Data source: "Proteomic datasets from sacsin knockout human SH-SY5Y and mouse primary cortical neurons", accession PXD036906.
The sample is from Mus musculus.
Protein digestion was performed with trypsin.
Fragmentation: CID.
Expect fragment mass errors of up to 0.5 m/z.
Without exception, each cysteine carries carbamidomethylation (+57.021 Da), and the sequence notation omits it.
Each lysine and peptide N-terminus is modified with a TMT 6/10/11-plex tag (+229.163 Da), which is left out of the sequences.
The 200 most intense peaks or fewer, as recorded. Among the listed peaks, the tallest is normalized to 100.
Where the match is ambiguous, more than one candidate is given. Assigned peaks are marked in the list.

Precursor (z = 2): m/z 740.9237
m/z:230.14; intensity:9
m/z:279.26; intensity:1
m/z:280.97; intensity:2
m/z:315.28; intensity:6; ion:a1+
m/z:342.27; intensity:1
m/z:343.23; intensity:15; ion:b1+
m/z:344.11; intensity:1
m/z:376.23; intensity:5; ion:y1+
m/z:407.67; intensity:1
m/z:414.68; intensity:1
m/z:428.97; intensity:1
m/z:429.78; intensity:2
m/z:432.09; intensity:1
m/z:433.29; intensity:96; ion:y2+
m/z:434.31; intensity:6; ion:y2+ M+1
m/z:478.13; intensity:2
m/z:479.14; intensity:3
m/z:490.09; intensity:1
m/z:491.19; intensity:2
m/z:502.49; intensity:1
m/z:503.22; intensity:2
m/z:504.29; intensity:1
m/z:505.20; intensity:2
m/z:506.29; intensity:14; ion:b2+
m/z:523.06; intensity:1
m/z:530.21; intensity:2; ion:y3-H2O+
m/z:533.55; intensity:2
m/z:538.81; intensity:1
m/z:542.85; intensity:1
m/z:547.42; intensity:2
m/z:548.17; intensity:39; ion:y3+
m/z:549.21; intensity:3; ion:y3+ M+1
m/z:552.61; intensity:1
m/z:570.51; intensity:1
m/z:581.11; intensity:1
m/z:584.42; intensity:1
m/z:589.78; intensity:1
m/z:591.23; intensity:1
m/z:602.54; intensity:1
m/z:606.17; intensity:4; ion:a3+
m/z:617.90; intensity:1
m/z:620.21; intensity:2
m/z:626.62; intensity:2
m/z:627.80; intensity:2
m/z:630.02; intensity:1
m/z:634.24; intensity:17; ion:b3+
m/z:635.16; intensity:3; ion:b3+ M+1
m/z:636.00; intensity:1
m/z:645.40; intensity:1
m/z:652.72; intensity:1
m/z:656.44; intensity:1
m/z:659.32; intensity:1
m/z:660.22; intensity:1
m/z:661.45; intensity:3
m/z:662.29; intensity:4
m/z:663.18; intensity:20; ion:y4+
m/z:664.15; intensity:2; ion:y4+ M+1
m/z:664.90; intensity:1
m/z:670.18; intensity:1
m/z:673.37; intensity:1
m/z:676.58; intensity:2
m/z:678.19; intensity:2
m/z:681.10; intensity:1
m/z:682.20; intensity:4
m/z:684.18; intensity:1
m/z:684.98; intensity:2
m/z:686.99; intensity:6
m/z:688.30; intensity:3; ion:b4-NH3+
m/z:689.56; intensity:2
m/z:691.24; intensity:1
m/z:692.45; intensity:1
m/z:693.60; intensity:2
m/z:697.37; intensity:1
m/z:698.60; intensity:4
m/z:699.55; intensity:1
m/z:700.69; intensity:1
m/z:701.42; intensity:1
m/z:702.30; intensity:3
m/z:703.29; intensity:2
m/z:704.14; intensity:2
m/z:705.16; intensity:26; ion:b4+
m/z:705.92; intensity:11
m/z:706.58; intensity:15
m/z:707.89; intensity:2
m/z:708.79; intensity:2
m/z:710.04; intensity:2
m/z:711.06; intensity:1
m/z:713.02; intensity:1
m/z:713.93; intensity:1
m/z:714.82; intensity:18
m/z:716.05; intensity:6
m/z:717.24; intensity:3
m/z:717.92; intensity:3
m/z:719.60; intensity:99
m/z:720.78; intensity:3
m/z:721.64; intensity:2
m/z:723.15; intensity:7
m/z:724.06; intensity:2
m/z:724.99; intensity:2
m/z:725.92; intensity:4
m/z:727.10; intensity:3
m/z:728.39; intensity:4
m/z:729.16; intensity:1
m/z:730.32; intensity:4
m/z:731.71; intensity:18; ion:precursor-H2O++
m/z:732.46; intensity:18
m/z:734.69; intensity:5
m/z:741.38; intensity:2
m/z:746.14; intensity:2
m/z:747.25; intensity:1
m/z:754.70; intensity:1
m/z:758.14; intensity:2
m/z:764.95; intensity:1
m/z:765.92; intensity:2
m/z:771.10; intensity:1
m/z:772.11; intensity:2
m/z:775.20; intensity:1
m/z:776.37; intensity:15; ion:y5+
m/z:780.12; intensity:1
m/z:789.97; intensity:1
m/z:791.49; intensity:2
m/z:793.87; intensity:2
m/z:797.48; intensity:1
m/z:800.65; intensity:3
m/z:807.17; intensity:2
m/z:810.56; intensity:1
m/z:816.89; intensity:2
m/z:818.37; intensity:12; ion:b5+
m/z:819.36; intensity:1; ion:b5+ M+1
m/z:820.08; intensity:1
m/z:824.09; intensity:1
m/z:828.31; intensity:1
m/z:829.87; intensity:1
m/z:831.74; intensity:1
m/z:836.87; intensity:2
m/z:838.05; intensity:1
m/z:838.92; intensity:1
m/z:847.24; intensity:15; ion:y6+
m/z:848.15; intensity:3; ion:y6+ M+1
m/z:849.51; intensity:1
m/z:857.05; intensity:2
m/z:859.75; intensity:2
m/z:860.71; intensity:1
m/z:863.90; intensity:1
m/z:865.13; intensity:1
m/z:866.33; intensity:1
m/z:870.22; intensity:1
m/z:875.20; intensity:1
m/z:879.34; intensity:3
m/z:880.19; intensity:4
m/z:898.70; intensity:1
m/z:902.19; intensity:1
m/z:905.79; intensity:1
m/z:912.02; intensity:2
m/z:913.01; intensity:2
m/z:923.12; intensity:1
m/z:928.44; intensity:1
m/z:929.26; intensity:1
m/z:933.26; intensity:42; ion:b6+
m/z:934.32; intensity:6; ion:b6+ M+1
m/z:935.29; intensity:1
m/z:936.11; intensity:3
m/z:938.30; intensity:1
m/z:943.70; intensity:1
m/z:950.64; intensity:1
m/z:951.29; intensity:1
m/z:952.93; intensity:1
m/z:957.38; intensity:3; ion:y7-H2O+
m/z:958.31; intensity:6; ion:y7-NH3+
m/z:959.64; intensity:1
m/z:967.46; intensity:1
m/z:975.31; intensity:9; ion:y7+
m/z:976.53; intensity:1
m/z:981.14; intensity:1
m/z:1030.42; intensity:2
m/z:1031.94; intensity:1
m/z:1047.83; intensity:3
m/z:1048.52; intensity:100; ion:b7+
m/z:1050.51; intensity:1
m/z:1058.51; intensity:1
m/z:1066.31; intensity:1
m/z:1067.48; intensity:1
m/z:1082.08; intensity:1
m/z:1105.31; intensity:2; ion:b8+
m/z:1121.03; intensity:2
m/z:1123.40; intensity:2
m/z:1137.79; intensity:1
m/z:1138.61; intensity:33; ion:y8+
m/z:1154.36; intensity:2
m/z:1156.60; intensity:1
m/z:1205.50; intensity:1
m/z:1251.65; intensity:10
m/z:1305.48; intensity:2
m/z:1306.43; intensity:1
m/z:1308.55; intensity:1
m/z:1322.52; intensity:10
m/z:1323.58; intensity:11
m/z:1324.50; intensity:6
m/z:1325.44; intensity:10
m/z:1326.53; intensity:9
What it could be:
1. LYQALDDGK	99%
Molecular formula: C61[13C]8H111N13[15N]2O20; Theoretical neutral mass: 1479.8339 Da; Bonds covered: 8 of 8; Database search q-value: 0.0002; Protein match: Nesprin-1 (Syne1, Q6ZWR6); Location: 6749-6757; Neutral mass: 1479.833 Da; Residues the ladder does not order: none